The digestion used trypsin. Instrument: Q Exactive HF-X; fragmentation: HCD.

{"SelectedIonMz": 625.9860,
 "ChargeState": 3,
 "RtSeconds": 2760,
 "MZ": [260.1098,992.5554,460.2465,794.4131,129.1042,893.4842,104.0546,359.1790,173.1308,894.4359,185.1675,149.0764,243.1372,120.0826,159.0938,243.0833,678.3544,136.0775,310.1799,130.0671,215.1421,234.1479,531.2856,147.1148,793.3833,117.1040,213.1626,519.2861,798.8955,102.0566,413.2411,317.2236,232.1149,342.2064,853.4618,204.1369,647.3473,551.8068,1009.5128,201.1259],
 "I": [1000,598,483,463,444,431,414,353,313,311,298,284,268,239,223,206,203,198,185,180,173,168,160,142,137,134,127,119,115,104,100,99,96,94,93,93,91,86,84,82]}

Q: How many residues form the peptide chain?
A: Residue count: 16.

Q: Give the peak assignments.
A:
- 147.1148: y_1 +K
- 234.1479: y_2 +S
- 460.2465: y_4 +PE
- 531.2856: y_5 +A
- 678.3544: y_6 +F
- 793.3833: y_7 +D
- 894.4359: y_8 +T
- 213.1626: b_2 +VL
- 853.4618: b_7
- 129.1042: y_1-H2O
- 185.1675: a_2
- 102.0566: imm(E)
- 120.0826: imm(F)
- 159.0938: imm(W)

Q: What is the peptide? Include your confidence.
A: VLKPDNWETDFAPESK
P(correct): 99%

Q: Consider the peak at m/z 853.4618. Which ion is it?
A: The peak at m/z 853.4618 is the ion b_7, which here means the first 7 residues (VLKPDNW), charge 1+.

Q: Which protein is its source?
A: HAD family hydrolase (RAK27_16435, A0AAW9K8W1, Carnobacterium maltaromaticum), residues 143 to 158.

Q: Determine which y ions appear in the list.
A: y1, y2, y4, y5, y6, y7 and y8.

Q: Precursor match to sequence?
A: The expected m/z is 625.9756, making the error +16.6 ppm.